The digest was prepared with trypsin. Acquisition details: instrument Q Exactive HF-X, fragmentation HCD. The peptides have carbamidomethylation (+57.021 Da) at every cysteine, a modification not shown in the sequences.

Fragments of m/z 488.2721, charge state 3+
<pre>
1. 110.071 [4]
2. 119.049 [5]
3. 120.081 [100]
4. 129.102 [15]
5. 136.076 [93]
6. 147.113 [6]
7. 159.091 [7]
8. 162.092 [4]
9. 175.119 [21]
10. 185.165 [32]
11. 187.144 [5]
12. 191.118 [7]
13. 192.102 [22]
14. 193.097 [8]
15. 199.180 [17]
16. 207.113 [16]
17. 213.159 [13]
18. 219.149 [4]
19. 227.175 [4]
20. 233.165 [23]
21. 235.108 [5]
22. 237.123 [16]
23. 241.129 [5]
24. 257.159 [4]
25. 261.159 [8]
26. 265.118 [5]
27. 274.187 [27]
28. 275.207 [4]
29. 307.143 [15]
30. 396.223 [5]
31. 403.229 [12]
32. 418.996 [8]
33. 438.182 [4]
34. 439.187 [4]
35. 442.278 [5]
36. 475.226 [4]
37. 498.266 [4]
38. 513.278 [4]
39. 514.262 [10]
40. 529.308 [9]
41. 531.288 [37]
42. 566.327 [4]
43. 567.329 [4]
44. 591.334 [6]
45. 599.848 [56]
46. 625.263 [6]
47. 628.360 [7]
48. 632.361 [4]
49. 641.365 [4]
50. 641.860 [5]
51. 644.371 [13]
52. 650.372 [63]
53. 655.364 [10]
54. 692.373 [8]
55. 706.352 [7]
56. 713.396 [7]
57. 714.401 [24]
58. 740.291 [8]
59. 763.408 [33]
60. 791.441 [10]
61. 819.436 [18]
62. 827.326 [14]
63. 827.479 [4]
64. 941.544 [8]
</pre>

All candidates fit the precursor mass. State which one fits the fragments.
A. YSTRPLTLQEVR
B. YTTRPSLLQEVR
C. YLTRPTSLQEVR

Pick B, YTTRPSLLQEVR.

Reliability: 99%
Identified fragments: [(136.076, "imm(Y)"), (650.372, "y11^2+"), (599.848, "y10^2+"), (531.288, "y4"), (274.187, "y2"), (175.119, "y1"), (819.436, "b7"), (199.180, "int. LL-28"), (237.123, "a2"), (644.371, "y5"), (403.229, "y3"), (791.441, "a7"), (514.262, "y4-17"), (941.544, "y8"), (706.352, "b6"), (591.334, "y10-17^2+"), (265.118, "b2"), (641.860, "y11-17^2+"), (641.365, "y11-18^2+"), (257.159, "y2-17"), (513.278, "y4-18"), (227.175, "int. LL")]